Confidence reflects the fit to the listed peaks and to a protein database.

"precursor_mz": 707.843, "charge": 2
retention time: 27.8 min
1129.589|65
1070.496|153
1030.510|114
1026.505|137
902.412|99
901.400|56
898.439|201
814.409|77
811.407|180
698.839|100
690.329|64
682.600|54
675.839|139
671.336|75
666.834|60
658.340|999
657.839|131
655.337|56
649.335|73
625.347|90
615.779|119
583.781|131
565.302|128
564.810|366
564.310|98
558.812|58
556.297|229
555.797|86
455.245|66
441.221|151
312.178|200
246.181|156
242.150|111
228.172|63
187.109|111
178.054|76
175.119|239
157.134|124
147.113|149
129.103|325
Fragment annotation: y1 +R = 175.119 | y2 +H = 312.178 | y3 +E = 441.221 | y5 +AI = 625.347 | y7 +GE = 811.407 | y8 +S = 898.439 | y9 +Q = 1026.505 | y11²⁺ +GM[+15.9949] = 615.779 | b3 +ALG = 242.150 | y11-CH4SO²⁺ = 583.781 | a2 = 157.134 | p-CH4SO²⁺ = 675.839 | p-H2O²⁺ = 698.839
Putative IDs:
1. ALGM[+15.9949]QSGEAIEHR (99%)
Modified residues: oxidation on M4 | Chemical formula: C57H95N19O21S | Monoisotopic mass: 1413.6671 Da | Matched intensity: 32% | Cleavages seen: 9 of 12 | Residues the ladder does not order: A1-L2, G7-E8, A9-I10

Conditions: Proteolytic enzyme: trypsin. Acquired on Q Exactive with HCD.